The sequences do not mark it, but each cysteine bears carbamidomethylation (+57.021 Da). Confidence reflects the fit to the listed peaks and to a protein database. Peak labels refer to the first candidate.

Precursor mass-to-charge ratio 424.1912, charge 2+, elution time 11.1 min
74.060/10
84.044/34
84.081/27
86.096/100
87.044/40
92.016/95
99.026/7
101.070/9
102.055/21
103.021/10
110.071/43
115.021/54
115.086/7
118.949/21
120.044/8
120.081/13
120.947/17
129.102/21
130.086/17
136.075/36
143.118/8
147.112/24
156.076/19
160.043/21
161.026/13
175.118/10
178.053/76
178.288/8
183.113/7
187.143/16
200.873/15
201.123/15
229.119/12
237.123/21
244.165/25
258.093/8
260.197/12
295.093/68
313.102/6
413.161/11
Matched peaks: -
Rank 1: none found

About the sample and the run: The analysed material came from Homo sapiens. Recorded for this sample: material: conditioned medium; strain: leader subpopulation. The proteins underwent trypsin digestion. Instrument: Thermo Orbitrap Fusion Lumos Tribrid; fragmentation: HCD.